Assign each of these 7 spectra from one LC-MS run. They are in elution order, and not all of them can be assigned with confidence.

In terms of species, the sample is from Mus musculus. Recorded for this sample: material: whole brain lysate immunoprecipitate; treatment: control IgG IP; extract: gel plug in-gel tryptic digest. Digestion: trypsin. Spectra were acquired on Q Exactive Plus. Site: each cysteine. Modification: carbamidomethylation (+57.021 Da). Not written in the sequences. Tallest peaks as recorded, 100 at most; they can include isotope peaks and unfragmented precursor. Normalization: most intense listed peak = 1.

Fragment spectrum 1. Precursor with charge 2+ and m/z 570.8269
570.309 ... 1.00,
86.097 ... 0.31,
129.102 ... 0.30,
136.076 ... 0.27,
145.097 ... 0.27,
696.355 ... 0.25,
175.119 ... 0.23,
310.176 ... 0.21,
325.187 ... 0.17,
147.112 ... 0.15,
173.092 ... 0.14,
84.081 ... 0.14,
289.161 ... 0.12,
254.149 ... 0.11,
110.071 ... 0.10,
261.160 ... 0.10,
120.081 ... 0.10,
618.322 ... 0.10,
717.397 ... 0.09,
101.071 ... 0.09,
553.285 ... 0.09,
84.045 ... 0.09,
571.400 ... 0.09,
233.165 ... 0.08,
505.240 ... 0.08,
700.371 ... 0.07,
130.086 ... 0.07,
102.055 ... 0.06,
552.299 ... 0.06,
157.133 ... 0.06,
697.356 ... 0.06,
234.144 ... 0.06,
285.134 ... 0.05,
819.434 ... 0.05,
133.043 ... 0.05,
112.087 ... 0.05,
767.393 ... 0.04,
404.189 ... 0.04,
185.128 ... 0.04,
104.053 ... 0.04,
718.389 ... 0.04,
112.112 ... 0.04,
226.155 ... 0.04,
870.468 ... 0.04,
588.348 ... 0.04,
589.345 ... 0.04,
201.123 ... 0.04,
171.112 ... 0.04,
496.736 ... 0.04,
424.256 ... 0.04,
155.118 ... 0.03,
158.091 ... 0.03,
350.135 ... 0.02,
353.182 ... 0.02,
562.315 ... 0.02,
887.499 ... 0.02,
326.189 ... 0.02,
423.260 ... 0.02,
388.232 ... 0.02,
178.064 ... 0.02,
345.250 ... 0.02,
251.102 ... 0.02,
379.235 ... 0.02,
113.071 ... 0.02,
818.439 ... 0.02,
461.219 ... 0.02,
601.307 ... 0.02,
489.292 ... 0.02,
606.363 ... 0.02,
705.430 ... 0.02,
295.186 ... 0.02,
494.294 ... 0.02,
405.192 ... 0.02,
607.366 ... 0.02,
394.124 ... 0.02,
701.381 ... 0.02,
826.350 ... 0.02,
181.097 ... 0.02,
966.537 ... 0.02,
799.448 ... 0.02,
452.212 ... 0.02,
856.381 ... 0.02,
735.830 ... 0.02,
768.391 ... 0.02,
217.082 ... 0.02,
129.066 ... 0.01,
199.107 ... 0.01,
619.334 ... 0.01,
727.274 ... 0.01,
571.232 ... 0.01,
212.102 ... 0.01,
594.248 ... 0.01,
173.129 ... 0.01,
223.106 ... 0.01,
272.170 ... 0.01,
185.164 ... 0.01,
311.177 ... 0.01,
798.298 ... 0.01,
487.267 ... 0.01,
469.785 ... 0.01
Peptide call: [+26.0157]-INAVVETGRR (confidence 90%)
Organism: Mus musculus
Order taken from the database: I1-N2, T7-R9
Matched peaks:
84.045	immonium E-H2O
86.097	immonium L/I
102.055	immonium E
112.087	immonium R-NH3
112.112	a1
158.091	y1-NH3
175.119	y1
226.155	a2
254.149	b2
325.187	b3
326.189	b3 13C
424.256	b4
489.292	y4
562.315	precursor-NH3 2+
601.307	y5-NH3
618.322	y5
700.371	y6-NH3
717.397	y6
799.448	y7-NH3
870.468	y8-NH3
887.499	y8
966.537	b9

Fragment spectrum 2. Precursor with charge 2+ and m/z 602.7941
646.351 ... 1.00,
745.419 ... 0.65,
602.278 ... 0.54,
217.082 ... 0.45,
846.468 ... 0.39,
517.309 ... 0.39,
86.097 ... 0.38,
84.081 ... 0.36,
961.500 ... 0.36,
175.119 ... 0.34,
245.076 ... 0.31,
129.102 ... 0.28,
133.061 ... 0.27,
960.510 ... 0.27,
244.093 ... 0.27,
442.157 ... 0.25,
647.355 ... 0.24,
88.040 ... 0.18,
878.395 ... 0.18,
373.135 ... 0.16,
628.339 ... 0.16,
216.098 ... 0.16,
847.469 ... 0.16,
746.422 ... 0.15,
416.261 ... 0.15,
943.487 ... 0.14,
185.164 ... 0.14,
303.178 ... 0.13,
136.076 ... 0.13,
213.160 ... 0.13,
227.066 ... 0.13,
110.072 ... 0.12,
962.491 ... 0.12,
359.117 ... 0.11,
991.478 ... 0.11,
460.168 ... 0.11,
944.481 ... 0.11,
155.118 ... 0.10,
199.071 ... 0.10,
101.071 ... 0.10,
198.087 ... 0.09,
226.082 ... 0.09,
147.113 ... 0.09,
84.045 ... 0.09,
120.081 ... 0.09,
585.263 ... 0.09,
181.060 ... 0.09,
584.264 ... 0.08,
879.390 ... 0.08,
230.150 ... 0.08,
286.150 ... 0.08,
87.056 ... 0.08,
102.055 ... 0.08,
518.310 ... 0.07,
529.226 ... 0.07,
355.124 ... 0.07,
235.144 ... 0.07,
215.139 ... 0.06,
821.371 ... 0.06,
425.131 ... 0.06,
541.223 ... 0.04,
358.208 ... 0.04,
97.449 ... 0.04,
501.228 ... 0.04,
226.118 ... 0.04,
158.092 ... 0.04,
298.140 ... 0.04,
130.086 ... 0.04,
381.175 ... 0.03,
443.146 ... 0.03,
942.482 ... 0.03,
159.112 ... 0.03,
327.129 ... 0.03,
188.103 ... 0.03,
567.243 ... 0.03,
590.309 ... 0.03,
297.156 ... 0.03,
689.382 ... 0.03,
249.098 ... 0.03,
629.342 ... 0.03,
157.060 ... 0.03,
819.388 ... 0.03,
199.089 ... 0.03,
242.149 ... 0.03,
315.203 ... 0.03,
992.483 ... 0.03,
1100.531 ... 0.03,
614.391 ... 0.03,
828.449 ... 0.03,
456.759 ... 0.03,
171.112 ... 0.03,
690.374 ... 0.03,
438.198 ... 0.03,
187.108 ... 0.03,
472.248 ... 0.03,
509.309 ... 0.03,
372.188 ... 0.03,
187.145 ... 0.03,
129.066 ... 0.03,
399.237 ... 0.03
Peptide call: DQN[+0.9840]TVETLQR (confidence 95%)
Elemental formula: C48H81N15O21
Organism: Mus musculus
Order taken from the database: D1-Q2
Matched peaks:
84.045	immonium E-H2O
86.097	immonium L/I
88.040	a1
101.071	immonium Q
102.055	immonium E
158.092	y1-NH3
175.119	y1
187.145	int. TL-CO
199.071	int. N[+0.9840]T-H2O
215.139	int. TL
216.098	a2
217.082	int. N[+0.9840]T
226.082	b2-H2O
227.066	b2-NH3
242.149	int. LQ
244.093	b2
286.150	y2-NH3
303.178	y2
359.117	b3
399.237	y3-NH3
416.261	y3
442.157	b4-H2O
460.168	b4
472.248	y8-H2O 2+
517.309	y4
518.310	y4 13C
541.223	b5-H2O
628.339	y5-H2O
629.342	y5-H2O 13C
646.351	y5
647.355	y5 13C
745.419	y6
746.422	y6 13C
828.449	y7-H2O
846.468	y7
847.469	y7 13C
943.487	y8-H2O
961.500	y8

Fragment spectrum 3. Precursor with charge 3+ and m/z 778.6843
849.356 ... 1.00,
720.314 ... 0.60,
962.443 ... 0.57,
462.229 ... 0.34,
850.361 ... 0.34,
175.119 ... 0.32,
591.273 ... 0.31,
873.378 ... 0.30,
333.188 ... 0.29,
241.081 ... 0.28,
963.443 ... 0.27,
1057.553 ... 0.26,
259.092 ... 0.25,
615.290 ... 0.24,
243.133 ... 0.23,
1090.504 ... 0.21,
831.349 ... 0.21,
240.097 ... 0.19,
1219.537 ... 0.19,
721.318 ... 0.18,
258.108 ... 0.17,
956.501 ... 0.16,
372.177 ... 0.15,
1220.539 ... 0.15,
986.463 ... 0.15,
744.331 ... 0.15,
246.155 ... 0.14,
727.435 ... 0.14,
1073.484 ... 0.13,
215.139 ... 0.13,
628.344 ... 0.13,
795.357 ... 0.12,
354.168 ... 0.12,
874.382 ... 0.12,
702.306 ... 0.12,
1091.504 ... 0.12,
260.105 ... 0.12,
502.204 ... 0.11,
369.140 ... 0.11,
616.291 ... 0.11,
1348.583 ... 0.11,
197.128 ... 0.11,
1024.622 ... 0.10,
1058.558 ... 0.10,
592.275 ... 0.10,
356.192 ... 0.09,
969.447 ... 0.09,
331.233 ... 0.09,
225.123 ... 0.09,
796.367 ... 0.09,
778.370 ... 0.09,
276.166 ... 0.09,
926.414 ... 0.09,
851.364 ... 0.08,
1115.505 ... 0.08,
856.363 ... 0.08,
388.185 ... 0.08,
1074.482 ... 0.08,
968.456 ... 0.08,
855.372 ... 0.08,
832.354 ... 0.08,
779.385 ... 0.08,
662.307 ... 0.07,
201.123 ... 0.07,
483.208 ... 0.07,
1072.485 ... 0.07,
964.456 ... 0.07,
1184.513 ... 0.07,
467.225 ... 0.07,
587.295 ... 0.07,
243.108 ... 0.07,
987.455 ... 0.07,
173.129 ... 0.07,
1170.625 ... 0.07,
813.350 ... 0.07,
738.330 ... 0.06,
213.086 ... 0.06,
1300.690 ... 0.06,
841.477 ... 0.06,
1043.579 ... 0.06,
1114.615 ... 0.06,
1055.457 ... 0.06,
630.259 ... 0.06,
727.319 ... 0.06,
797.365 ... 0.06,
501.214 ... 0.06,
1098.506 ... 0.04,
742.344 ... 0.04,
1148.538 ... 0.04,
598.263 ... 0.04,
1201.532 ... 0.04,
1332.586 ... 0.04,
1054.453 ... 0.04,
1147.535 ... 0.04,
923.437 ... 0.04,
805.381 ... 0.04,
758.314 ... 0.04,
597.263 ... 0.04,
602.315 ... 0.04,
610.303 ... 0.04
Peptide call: MQQNIQ[+0.9840]ELEEQLEEEESAR (confidence 98%)
Elemental formula: C94H152N26O41S
Organism: Mus musculus
Order taken from the database: M1-Q2, Q3-N4
Matched peaks:
175.119	y1
215.139	int. IQ[+0.9840]-CO
240.097	int. EQ-H2O
241.081	int. Q[+0.9840]E-H2O
243.108	int. QN
243.133	int. IQ[+0.9840]
246.155	y2
258.108	int. EQ
259.092	int. Q[+0.9840]E
260.105	b2
333.188	y3
354.168	int. IQ[+0.9840]E-H2O
356.192	int. QNI
372.177	int. IQ[+0.9840]E
462.229	y4
502.204	b4
587.295	a5
591.273	y5
592.275	y5 13C
598.263	b5-NH3
615.290	b5
616.291	b5 13C
702.306	y6-H2O
720.314	y6
721.318	y6 13C
744.331	b6
831.349	y7-H2O
832.354	y7-H2O 13C
849.356	y7
850.361	y7 13C
851.364	y7 13C2
855.372	b7-H2O
873.378	b7
874.382	b7 13C
962.443	y8
963.443	y8 13C
968.456	b8-H2O
986.463	b8
1072.485	y9-H2O
1073.484	y9-NH3
1074.482	y9-NH3 13C
1090.504	y9
1091.504	y9 13C
1115.505	b9
1201.532	y10-H2O
1219.537	y10
1220.539	y10 13C
1348.583	y11

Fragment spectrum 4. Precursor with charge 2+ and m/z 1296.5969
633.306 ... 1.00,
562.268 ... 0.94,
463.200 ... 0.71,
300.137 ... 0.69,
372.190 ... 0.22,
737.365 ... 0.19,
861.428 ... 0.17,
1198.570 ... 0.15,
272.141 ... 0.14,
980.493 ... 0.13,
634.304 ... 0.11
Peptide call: [+26.0157]-LCYVALDFEQEM[+15.9949]ATAASSSSLEK (confidence 40%); or none of these (confidence 60%)
Matched peaks:
272.141	a2
300.137	b2
463.200	b3
562.268	b4
633.306	b5
634.304	b5 13C
737.365	y7
980.493	y10
1198.570	y12

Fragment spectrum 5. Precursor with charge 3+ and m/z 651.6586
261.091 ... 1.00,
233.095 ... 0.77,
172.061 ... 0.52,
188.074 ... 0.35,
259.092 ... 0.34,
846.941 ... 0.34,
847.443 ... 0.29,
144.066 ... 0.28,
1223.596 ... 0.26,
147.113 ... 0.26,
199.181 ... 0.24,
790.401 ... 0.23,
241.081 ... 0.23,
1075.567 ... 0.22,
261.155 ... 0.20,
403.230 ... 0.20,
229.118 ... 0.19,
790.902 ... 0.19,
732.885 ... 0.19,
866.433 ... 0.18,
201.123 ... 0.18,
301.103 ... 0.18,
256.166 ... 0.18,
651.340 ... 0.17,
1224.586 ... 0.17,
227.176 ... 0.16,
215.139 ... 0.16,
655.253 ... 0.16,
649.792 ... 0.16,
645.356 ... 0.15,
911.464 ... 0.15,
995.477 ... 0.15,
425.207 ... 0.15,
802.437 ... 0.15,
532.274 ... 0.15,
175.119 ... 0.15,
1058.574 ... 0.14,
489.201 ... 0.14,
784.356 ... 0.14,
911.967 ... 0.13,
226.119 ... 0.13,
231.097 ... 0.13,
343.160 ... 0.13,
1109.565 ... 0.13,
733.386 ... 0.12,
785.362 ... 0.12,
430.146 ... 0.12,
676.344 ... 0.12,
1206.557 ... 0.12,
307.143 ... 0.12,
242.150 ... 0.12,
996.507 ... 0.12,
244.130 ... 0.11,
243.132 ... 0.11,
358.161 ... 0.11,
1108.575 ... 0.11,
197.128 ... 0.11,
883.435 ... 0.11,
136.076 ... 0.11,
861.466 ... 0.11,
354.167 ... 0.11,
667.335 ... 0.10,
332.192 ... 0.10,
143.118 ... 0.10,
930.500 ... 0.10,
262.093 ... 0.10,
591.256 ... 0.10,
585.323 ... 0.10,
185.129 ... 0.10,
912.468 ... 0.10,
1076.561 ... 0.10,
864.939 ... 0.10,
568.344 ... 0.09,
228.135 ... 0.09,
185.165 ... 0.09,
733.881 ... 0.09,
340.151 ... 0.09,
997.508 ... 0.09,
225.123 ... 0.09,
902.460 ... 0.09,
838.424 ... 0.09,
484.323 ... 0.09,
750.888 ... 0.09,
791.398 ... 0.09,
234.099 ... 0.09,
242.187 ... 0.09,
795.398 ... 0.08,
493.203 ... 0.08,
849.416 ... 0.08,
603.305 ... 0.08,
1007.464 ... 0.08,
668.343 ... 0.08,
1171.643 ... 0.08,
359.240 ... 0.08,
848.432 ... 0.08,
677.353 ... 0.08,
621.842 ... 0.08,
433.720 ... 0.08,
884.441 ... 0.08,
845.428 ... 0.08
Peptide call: MEIDLKDLEAQIEAANK with a sodium ion in place of a proton (+21.982 Da); the site is not settled (confidence 90%)
Organism: Mus musculus
Matched peaks:
147.113	y1
233.095	a2
234.099	a2 13C
244.130	y2-NH3
261.091	b2
261.155	y2
262.093	b2 13C
332.192	y3
340.151	int. EID-H2O
358.161	int. EID
403.230	y4
425.207	y8-NH3 2+
433.720	y8 2+
489.201	b4
667.335	y6
668.343	y6 13C
676.344	y12 2+
732.885	y13 2+
733.386	y13 2+ 13C
733.881	y13 2+ 13C2
790.401	y14 2+
790.902	y14 2+ 13C
791.398	y14 2+ 13C2
795.398	y7
838.424	y15-NH3 2+
846.941	y15 2+
847.443	y15 2+ 13C
866.433	y8
902.460	y16-H2O 2+
911.464	y16 2+
911.967	y16 2+ 13C
912.468	y16 2+ 13C2
995.477	y9
1206.557	y11-NH3
1223.596	y11

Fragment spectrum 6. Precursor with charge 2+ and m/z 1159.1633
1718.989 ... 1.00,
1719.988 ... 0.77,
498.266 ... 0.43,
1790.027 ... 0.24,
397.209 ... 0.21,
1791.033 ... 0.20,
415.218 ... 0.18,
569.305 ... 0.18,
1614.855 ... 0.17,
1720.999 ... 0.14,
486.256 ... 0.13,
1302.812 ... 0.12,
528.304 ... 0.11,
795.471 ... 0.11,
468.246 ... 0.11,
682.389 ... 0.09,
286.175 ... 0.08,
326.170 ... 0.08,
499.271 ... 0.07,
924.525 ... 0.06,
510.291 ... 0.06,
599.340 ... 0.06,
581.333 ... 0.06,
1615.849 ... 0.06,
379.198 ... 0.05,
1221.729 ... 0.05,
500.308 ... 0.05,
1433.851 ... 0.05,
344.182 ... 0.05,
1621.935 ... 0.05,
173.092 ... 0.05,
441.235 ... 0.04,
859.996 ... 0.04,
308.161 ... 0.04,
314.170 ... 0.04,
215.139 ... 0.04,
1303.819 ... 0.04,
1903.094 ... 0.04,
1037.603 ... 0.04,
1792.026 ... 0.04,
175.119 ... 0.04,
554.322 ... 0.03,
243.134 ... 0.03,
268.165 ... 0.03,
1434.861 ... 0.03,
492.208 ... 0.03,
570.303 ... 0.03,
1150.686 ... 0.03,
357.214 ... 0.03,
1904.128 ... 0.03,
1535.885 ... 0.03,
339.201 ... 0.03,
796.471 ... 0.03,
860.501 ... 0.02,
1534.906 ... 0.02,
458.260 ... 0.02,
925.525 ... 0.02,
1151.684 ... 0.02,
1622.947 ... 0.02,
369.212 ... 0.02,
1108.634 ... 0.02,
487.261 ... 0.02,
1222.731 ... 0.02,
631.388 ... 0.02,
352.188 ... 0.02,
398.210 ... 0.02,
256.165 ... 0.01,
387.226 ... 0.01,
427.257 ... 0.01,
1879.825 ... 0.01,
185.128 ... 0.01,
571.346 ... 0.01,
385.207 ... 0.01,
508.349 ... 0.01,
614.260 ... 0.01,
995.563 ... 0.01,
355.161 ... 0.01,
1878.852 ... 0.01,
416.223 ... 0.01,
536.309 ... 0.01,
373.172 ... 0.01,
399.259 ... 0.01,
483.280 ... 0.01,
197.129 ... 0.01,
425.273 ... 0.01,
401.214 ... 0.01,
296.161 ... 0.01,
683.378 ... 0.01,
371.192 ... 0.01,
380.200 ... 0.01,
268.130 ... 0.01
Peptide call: TLAEIAKAELDGTILKSRPLR with a sodium ion in place of a proton (+21.982 Da) (unlocalised) (confidence 40%); or none of these (confidence 60%)
Matched peaks:
175.119	y1
185.128	int. LA
197.129	b2-H2O
215.139	b2
243.134	int. EI
268.165	b3-H2O
286.175	b3
296.161	int. LAE-H2O
314.170	int. LAE
385.207	int. AEIA
387.226	a4
397.209	b4-H2O
398.210	b4-H2O 13C
415.218	b4
416.223	b4 13C
427.257	int. LAEI
500.308	a5
510.291	b5-H2O
528.304	b5
571.346	a6
581.333	b6-H2O
599.340	b6
859.996	y15 2+
860.501	y15 2+ 13C
1108.634	y20 2+
1718.989	y15
1719.988	y15 13C
1720.999	y15 13C2
1790.027	y16
1791.033	y16 13C
1792.026	y16 13C2
1903.094	y17

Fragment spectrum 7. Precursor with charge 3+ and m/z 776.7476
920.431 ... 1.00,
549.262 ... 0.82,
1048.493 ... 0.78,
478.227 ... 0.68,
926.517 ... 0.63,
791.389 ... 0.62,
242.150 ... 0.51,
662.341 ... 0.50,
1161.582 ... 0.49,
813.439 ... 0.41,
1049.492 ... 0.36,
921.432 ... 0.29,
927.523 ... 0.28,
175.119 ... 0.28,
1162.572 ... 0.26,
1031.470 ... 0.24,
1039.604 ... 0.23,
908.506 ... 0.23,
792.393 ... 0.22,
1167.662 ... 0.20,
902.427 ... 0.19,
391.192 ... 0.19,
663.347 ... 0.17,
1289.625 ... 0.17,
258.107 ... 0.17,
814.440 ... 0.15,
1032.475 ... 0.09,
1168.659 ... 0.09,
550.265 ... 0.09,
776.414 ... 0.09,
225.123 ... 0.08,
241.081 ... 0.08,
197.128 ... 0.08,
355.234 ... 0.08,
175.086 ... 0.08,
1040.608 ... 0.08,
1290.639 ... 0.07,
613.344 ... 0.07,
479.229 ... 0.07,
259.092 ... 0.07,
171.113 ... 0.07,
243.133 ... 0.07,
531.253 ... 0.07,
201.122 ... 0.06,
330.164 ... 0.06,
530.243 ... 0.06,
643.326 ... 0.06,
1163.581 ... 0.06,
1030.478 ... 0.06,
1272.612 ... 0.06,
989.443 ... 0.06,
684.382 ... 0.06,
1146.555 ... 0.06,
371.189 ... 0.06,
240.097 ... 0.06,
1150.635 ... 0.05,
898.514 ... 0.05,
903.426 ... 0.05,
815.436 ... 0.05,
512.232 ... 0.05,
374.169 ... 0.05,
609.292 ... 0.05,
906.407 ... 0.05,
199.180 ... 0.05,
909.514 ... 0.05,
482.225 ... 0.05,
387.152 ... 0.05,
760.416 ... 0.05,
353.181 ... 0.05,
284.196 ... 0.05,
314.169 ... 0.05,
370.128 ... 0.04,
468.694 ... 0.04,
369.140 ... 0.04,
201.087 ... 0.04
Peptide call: [+42.0106]-LKSLEAEILQLQEELASSER (confidence 70%); or LK[+42.0106]SLEAEILQLQEELASSER (confidence 5%); or none of these (confidence 25%)
The doubt is over which residue is modified.
Matched peaks (first sequence):
175.119	y1
201.087	int. EA
201.122	int. SL
225.123	int. LE-H2O
240.097	int. QE-H2O
241.081	int. EE-H2O
242.150	int. LQ
243.133	int. LE
258.107	int. QE
259.092	int. EE
284.196	b2
314.169	int. LEA
330.164	int. SLE
353.181	int. LQE-H2O
355.234	int. ILQ
369.140	int. QEE-H2O
371.189	int. LQE
374.169	y3-NH3
387.152	int. QEE
391.192	y3
478.227	y4
479.229	y4 13C
531.253	y5-H2O
549.262	y5
550.265	y5 13C
613.344	b5
662.341	y6
663.347	y6 13C
684.382	b6
760.416	b13-H2O 2+
791.389	y7
792.393	y7 13C
813.439	b7
814.440	b7 13C
902.427	y8-H2O
903.426	y8-H2O 13C
908.506	b8-H2O
909.514	b8-H2O 13C
920.431	y8
921.432	y8 13C
926.517	b8
927.523	b8 13C
1030.478	y9-H2O
1031.470	y9-NH3
1032.475	y9-NH3 13C
1039.604	b9
1040.608	b9 13C
1048.493	y9
1049.492	y9 13C
1150.635	b10-NH3
1161.582	y10
1167.662	b10
1168.659	b10 13C
1272.612	y11-NH3
1289.625	y11
1290.639	y11 13C